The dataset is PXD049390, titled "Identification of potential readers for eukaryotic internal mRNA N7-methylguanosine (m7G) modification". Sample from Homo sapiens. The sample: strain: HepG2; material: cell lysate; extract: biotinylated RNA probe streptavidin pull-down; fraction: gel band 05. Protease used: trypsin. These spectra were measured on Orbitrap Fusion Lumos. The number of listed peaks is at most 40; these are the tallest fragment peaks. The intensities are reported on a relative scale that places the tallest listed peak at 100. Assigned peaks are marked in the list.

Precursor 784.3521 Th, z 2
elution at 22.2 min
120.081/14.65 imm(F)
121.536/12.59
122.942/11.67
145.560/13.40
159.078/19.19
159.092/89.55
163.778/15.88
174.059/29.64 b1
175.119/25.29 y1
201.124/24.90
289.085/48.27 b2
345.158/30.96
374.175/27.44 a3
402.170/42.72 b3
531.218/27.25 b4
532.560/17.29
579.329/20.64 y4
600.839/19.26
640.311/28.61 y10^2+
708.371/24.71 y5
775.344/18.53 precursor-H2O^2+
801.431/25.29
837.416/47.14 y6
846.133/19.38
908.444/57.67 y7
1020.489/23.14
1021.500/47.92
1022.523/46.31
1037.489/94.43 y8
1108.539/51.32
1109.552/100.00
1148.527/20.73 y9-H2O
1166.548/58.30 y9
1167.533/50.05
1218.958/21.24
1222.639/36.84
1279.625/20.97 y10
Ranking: {"[Acetyl]-MDLEEAEEFKER": "near certain"}
Chemical formula: C66H102N16O26S
Calculated mass: 1566.6872 Da
Error: +1.6 ppm
Matched intensity: 47%
Bond coverage: 9 of 11
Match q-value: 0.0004
Protein match: TATA box-binding protein-associated factor RNA polymerase I subunit B (TAF1B, Q53T94)
Precursor neutral mass: 1566.690 Da